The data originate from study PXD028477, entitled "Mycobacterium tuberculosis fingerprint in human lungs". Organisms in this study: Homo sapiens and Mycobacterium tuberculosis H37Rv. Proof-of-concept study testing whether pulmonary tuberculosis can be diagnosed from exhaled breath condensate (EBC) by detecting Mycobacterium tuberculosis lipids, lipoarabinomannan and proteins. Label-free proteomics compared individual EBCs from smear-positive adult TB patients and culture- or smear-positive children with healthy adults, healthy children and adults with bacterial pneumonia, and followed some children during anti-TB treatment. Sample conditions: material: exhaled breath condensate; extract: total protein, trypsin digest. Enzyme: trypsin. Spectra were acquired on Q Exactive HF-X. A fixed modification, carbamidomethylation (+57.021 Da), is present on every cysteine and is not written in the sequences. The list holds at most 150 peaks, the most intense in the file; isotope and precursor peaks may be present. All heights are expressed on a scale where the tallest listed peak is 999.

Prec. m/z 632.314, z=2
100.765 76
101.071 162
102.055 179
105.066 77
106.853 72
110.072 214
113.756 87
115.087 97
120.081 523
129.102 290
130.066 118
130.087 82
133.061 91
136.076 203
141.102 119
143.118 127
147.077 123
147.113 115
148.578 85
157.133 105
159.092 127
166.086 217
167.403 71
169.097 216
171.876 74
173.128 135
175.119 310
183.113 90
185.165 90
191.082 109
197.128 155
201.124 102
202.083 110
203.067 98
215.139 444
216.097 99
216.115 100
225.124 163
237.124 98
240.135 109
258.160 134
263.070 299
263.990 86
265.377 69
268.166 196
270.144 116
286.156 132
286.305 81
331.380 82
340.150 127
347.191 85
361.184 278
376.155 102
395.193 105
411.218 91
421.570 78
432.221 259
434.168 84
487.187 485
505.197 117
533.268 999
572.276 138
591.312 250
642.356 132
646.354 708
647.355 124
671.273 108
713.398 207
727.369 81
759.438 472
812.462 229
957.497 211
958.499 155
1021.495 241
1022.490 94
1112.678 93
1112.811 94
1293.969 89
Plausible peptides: {"ELDM(ox)LLTAGER": 0.99}
Mods: oxidation on M4
Calculated mass: 1262.6177 Da
Cleavages seen: 7 of 10
Marked peaks: [(533.268, "y5"), (646.354, "y6"), (487.187, "b4-H2O"), (759.438, "y7"), (215.139, "a2"), (175.119, "y1"), (361.184, "y3"), (432.221, "y4"), (1021.495, "y9"), (957.497, "y9-CH4SO"), (102.055, "a1"), (225.124, "b2-H2O"), (958.499, "y9-CH4SO isotope"), (340.150, "b3-H2O"), (647.355, "y6 isotope"), (505.197, "b4"), (376.155, "int LDM(ox)"), (1022.490, "y9 isotope")]